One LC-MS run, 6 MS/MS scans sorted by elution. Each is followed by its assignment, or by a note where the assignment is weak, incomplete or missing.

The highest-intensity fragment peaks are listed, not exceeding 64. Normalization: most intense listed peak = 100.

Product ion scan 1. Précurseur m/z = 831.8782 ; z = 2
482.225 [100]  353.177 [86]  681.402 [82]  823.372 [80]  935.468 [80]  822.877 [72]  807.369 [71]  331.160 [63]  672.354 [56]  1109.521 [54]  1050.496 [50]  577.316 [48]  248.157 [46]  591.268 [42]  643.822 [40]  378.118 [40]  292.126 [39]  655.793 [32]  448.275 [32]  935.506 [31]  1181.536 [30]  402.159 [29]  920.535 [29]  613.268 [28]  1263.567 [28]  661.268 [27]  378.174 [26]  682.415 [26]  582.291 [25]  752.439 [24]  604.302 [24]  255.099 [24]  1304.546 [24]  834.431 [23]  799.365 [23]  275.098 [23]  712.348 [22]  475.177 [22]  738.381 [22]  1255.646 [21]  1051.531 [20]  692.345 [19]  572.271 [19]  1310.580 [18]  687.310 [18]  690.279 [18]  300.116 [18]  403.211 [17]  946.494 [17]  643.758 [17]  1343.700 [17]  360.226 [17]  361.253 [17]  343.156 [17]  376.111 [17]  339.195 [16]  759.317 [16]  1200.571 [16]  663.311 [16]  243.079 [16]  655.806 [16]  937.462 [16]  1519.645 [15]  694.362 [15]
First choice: (-18.01)-ELQEMDKDDESLTK (confidence 75%)
Explained peaks:
482.225 [100] [b4]  353.177 [86] [b3]  681.402 [82] [none]  823.372 [80] [precursor-NH3^2+]  935.468 [80] [y8]  822.877 [72] [precursor-H2O^2+]  807.369 [71] [y7]  331.160 [63] [none]  672.354 [56] [none]  1109.521 [54] [none]  1050.496 [50] [y9]  577.316 [48] [y5]  248.157 [46] [y2]  591.268 [42] [y10^2+]  643.822 [40] [none]  378.118 [40] [none]  292.126 [39] [none]  655.793 [32] [y11^2+]  448.275 [32] [y4]  935.506 [31] [none]  1181.536 [30] [y10]  402.159 [29] [none]  920.535 [29] [none]  613.268 [28] [b5]  1263.567 [28] [none]  661.268 [27] [none]  378.174 [26] [none]  682.415 [26] [none]  582.291 [25] [none]  752.439 [24] [none]  604.302 [24] [none]  255.099 [24] [none]  1304.546 [24] [none]  834.431 [23] [none]  799.365 [23] [none]  275.098 [23] [none]  712.348 [22] [none]  475.177 [22] [none]  738.381 [22] [none]  1255.646 [21] [none]  1051.531 [20] [none]  692.345 [19] [y6]  572.271 [19] [none]  1310.580 [18] [y11]  687.310 [18] [none]  690.279 [18] [none]  300.116 [18] [none]  403.211 [17] [none]  946.494 [17] [none]  643.758 [17] [none]  1343.700 [17] [none]  360.226 [17] [none]  361.253 [17] [none]  343.156 [17] [none]  376.111 [17] [none]  339.195 [16] [none]  759.317 [16] [none]  1200.571 [16] [none]  663.311 [16] [none]  243.079 [16] [none]  655.806 [16] [none]  937.462 [16] [none]  1519.645 [15] [none]  694.362 [15] [none]

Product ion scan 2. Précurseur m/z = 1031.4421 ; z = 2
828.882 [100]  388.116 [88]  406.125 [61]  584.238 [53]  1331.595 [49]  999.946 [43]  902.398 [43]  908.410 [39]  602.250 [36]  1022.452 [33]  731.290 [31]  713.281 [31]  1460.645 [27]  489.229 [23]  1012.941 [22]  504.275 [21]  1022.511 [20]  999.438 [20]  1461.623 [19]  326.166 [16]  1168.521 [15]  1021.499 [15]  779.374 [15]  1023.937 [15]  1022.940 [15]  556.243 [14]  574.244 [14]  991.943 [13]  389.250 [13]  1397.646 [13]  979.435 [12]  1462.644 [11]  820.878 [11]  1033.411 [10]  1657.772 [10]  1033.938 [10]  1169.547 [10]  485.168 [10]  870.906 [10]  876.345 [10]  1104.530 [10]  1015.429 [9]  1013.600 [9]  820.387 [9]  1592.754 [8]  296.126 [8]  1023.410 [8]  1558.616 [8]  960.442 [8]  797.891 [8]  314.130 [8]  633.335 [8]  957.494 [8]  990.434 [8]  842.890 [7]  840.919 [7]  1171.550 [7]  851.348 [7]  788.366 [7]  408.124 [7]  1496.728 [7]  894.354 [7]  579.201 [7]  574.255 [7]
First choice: EEM(+15.99)PVEYM(+31.99)LEMQDITR (confidence 25%); alternatively EEM(+15.99)PVEYMLEM(+31.99)QDITR (confidence 15%)
The site of the modification is ambiguous.
Explained peaks for the first candidate:
828.882 [100] [y13^2+]  388.116 [88] [b3-H2O]  406.125 [61] [b3]  584.238 [53] [b5-H2O]  1331.595 [49] [y10]  999.946 [43] [precursor-CH4SO^2+ 13C]  902.398 [43] [y14^2+]  908.410 [39] [none]  602.250 [36] [b5]  1022.452 [33] [precursor-H2O^2+]  731.290 [31] [b6]  713.281 [31] [b6-H2O]  1460.645 [27] [y11]  489.229 [23] [none]  1012.941 [22] [none]  504.275 [21] [y4]  1022.511 [20] [none]  999.438 [20] [precursor-CH4SO^2+]  1461.623 [19] [none]  326.166 [16] [none]  1168.521 [15] [y9]  1021.499 [15] [none]  779.374 [15] [none]  1023.937 [15] [none]  1022.940 [15] [precursor-NH3^2+]  556.243 [14] [none]  574.244 [14] [none]  991.943 [13] [none]  389.250 [13] [y3]  1397.646 [13] [none]  979.435 [12] [none]  1462.644 [11] [none]  820.878 [11] [none]  1033.411 [10] [none]  1657.772 [10] [none]  1033.938 [10] [none]  1169.547 [10] [none]  485.168 [10] [b4-H2O]  870.906 [10] [none]  876.345 [10] [b7-H2O]  1104.530 [10] [none]  1015.429 [9] [none]  1013.600 [9] [none]  820.387 [9] [none]  1592.754 [8] [none]  296.126 [8] [none]  1023.410 [8] [none]  1558.616 [8] [b12]  960.442 [8] [none]  797.891 [8] [none]  314.130 [8] [none]  633.335 [8] [none]  957.494 [8] [none]  990.434 [8] [none]  842.890 [7] [none]  840.919 [7] [none]  1171.550 [7] [none]  851.348 [7] [none]  788.366 [7] [none]  408.124 [7] [none]  1496.728 [7] [none]  894.354 [7] [b7]  579.201 [7] [none]  574.255 [7] [a5]

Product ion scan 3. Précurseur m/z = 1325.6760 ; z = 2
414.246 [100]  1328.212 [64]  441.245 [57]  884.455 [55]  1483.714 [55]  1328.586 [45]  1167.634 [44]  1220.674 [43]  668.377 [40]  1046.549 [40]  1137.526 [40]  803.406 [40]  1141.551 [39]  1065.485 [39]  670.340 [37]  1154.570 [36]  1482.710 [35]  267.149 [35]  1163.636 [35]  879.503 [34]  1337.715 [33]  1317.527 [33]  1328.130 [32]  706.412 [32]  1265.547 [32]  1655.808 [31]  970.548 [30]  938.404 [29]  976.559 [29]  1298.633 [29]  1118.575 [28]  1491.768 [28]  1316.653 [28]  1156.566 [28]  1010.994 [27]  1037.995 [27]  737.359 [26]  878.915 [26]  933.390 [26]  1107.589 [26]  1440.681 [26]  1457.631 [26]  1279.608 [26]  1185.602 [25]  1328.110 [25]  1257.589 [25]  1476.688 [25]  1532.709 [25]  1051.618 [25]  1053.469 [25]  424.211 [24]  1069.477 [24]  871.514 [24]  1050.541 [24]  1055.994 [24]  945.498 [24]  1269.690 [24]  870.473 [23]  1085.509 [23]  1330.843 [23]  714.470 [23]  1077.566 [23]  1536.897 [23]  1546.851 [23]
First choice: NVINVQTDLGIPETPKPSC(+57.02)GDPAAR selected as M+1 (confidence 60%)
Explained peaks:
414.246 [100] [y4]  1328.212 [64] [none]  441.245 [57] [b4]  884.455 [55] [b8]  1483.714 [55] [y14 13C]  1328.586 [45] [none]  1167.634 [44] [b11]  1220.674 [43] [none]  668.377 [40] [b6]  1046.549 [40] [none]  1137.526 [40] [y11-H2O]  803.406 [40] [none]  1141.551 [39] [none]  1065.485 [39] [none]  670.340 [37] [none]  1154.570 [36] [none]  1482.710 [35] [y14]  267.149 [35] [none]  1163.636 [35] [none]  879.503 [34] [none]  1337.715 [33] [none]  1317.527 [33] [none]  1328.130 [32] [none]  706.412 [32] [none]  1265.547 [32] [none]  1655.808 [31] [none]  970.548 [30] [none]  938.404 [29] [none]  976.559 [29] [none]  1298.633 [29] [none]  1118.575 [28] [none]  1491.768 [28] [none]  1316.653 [28] [precursor-NH3^2+]  1156.566 [28] [none]  1010.994 [27] [none]  1037.995 [27] [none]  737.359 [26] [none]  878.915 [26] [none]  933.390 [26] [none]  1107.589 [26] [none]  1440.681 [26] [none]  1457.631 [26] [none]  1279.608 [26] [none]  1185.602 [25] [none]  1328.110 [25] [none]  1257.589 [25] [none]  1476.688 [25] [none]  1532.709 [25] [none]  1051.618 [25] [none]  1053.469 [25] [none]  424.211 [24] [b4-NH3]  1069.477 [24] [none]  871.514 [24] [none]  1050.541 [24] [none]  1055.994 [24] [none]  945.498 [24] [none]  1269.690 [24] [none]  870.473 [23] [none]  1085.509 [23] [none]  1330.843 [23] [none]  714.470 [23] [none]  1077.566 [23] [none]  1536.897 [23] [none]  1546.851 [23] [none]

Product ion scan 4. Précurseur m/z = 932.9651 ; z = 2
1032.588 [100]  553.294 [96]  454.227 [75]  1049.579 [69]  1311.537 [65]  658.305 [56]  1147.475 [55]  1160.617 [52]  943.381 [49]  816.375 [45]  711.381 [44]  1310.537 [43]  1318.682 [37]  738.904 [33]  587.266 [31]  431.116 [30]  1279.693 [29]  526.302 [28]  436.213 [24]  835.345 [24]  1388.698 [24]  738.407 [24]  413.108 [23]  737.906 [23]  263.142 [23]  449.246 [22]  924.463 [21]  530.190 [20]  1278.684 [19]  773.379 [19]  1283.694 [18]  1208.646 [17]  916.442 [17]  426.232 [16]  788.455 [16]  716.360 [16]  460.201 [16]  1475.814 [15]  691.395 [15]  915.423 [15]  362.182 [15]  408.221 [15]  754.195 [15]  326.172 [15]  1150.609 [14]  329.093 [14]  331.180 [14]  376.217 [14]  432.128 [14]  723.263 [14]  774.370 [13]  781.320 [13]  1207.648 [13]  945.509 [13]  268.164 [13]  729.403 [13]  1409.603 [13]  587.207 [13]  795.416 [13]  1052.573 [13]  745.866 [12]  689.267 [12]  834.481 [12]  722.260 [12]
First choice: TSSDPVAGTPQIPHTLPF (confidence 99%)
Explained peaks:
1032.588 [100] [none]  553.294 [96] [none]  454.227 [75] [none]  1049.579 [69] [y9]  1311.537 [65] [none]  658.305 [56] [b7]  1147.475 [55] [none]  1160.617 [52] [none]  943.381 [49] [none]  816.375 [45] [b9]  711.381 [44] [y6]  1310.537 [43] [none]  1318.682 [37] [none]  738.904 [33] [y14^2+ 13C2]  587.266 [31] [b6]  431.116 [30] [none]  1279.693 [29] [y12 13C]  526.302 [28] [none]  436.213 [24] [none]  835.345 [24] [none]  1388.698 [24] [b14]  738.407 [24] [y14^2+ 13C]  413.108 [23] [none]  737.906 [23] [y14^2+]  263.142 [23] [y2]  449.246 [22] [none]  924.463 [21] [precursor-NH3^2+]  530.190 [20] [none]  1278.684 [19] [y12]  773.379 [19] [none]  1283.694 [18] [none]  1208.646 [17] [y11 13C]  916.442 [17] [none]  426.232 [16] [internal PVAGT]  788.455 [16] [none]  716.360 [16] [none]  460.201 [16] [none]  1475.814 [15] [none]  691.395 [15] [none]  915.423 [15] [none]  362.182 [15] [none]  408.221 [15] [none]  754.195 [15] [none]  326.172 [15] [none]  1150.609 [14] [y10]  329.093 [14] [none]  331.180 [14] [none]  376.217 [14] [y3]  432.128 [14] [none]  723.263 [14] [none]  774.370 [13] [none]  781.320 [13] [none]  1207.648 [13] [y11]  945.509 [13] [none]  268.164 [13] [internal PVA]  729.403 [13] [y14-NH3^2+]  1409.603 [13] [none]  587.207 [13] [none]  795.416 [13] [y15^2+]  1052.573 [13] [none]  745.866 [12] [none]  689.267 [12] [none]  834.481 [12] [none]  722.260 [12] [none]

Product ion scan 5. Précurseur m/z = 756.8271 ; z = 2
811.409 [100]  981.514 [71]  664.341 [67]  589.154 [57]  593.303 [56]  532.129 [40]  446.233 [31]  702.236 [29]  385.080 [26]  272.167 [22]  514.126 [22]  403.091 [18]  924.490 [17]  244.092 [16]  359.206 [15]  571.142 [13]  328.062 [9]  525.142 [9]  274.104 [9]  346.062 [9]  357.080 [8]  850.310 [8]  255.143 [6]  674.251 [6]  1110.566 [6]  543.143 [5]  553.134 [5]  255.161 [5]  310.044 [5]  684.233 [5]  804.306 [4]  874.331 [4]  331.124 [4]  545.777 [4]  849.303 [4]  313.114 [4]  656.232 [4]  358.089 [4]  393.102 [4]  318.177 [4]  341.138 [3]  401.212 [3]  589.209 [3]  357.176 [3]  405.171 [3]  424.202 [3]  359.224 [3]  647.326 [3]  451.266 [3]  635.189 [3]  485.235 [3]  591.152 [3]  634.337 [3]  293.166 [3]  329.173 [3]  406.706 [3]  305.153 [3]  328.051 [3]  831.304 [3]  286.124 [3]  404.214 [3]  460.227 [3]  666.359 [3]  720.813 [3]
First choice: C(+39.99)DSGEGLFAFSSPR (confidence 70%)
Explained peaks:
811.409 [100] [y7]  981.514 [71] [y9]  664.341 [67] [y6]  589.154 [57] [b6]  593.303 [56] [y5]  532.129 [40] [b5]  446.233 [31] [y4]  702.236 [29] [b7]  385.080 [26] [b4-H2O]  272.167 [22] [y2]  514.126 [22] [b5-H2O]  403.091 [18] [b4]  924.490 [17] [y8]  244.092 [16] [internal GEG]  359.206 [15] [y3]  571.142 [13] [b6-H2O]  328.062 [9] [b3-H2O]  525.142 [9] [none]  274.104 [9] [internal SGE]  346.062 [9] [none]  357.080 [8] [none]  850.310 [8] [none]  255.143 [6] [y2-NH3]  674.251 [6] [none]  1110.566 [6] [y10]  543.143 [5] [none]  553.134 [5] [none]  255.161 [5] [none]  310.044 [5] [none]  684.233 [5] [b7-H2O]  804.306 [4] [none]  874.331 [4] [none]  331.124 [4] [internal SGEG]  545.777 [4] [none]  849.303 [4] [b8]  313.114 [4] [none]  656.232 [4] [none]  358.089 [4] [none]  393.102 [4] [none]  318.177 [4] [none]  341.138 [3] [none]  401.212 [3] [none]  589.209 [3] [none]  357.176 [3] [internal GEGL]  405.171 [3] [none]  424.202 [3] [none]  359.224 [3] [none]  647.326 [3] [none]  451.266 [3] [none]  635.189 [3] [none]  485.235 [3] [none]  591.152 [3] [none]  634.337 [3] [none]  293.166 [3] [none]  329.173 [3] [none]  406.706 [3] [none]  305.153 [3] [none]  328.051 [3] [none]  831.304 [3] [b8-H2O]  286.124 [3] [none]  404.214 [3] [none]  460.227 [3] [none]  666.359 [3] [none]  720.813 [3] [none]

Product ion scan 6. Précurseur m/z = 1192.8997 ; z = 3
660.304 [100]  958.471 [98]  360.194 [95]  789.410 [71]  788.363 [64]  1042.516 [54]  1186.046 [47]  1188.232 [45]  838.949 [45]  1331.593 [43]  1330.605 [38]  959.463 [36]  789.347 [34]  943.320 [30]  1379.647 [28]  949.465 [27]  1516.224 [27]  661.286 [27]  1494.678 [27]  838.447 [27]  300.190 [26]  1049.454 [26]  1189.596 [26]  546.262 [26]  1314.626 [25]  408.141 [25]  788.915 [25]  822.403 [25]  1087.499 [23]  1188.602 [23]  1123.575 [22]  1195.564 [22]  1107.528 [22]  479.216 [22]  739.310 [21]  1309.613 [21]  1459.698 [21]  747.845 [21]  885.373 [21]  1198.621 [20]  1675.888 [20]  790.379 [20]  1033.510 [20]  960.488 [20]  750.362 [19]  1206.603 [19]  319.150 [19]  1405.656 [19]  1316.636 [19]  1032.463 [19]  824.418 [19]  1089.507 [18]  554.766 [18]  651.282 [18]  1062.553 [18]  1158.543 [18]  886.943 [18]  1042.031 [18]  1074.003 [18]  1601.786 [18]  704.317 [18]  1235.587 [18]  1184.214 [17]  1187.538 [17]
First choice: VVTTFDSAQGTVGSLLVDEYYNEEGLQNGEGQR selected as M+1 (confidence 80%); alternatively VVTTFDSAQGTVGSLLVDEYYN(+0.98)EEGLQNGEGQR (confidence 10%)
Explained peaks for the first candidate:
660.304 [100] [y6]  958.471 [98] [y9]  360.194 [95] [y3]  789.410 [71] [none]  788.363 [64] [y7]  1042.516 [54] [none]  1186.046 [47] [none]  1188.232 [45] [none]  838.949 [45] [none]  1331.593 [43] [none]  1330.605 [38] [y12]  959.463 [36] [none]  789.347 [34] [none]  943.320 [30] [none]  1379.647 [28] [none]  949.465 [27] [b9]  1516.224 [27] [none]  661.286 [27] [none]  1494.678 [27] [none]  838.447 [27] [none]  300.190 [26] [b3]  1049.454 [26] [none]  1189.596 [26] [b12-NH3]  546.262 [26] [y5]  1314.626 [25] [none]  408.141 [25] [internal DEY]  788.915 [25] [none]  822.403 [25] [none]  1087.499 [23] [y10]  1188.602 [23] [b12-H2O]  1123.575 [22] [none]  1195.564 [22] [none]  1107.528 [22] [b11]  479.216 [22] [none]  739.310 [21] [none]  1309.613 [21] [none]  1459.698 [21] [none]  747.845 [21] [none]  885.373 [21] [none]  1198.621 [20] [none]  1675.888 [20] [b17]  790.379 [20] [none]  1033.510 [20] [none]  960.488 [20] [none]  750.362 [19] [b7]  1206.603 [19] [b12]  319.150 [19] [none]  1405.656 [19] [none]  1316.636 [19] [none]  1032.463 [19] [none]  824.418 [19] [none]  1089.507 [18] [b11-H2O]  554.766 [18] [none]  651.282 [18] [none]  1062.553 [18] [none]  1158.543 [18] [none]  886.943 [18] [none]  1042.031 [18] [none]  1074.003 [18] [none]  1601.786 [18] [none]  704.317 [18] [none]  1235.587 [18] [none]  1184.214 [17] [none]  1187.538 [17] [none]

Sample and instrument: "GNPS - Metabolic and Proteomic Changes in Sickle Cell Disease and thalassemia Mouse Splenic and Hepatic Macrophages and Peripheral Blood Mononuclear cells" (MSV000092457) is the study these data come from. The sample analysed here came from Mus musculus. The study asks how macrophage metabolism and proteome are reprogrammed in two mouse models of beta-globin disorders: Berkeley sickle cell mice (Berk-ss) and beta-thalassemia mice (Hbbth3/+). Both are compared with background C57BL6/J mice. Spleen macrophages, liver macrophages and peripheral blood mononuclear cells were profiled by metabolomics and proteomics. The sample: material: spleen macrophages; health: beta-thalassemia; genotype: Hbbth3/+ (heterozygous beta1/beta2 globin deletion). Digested with trypsin. The spectra were recorded on timsTOF Pro 2.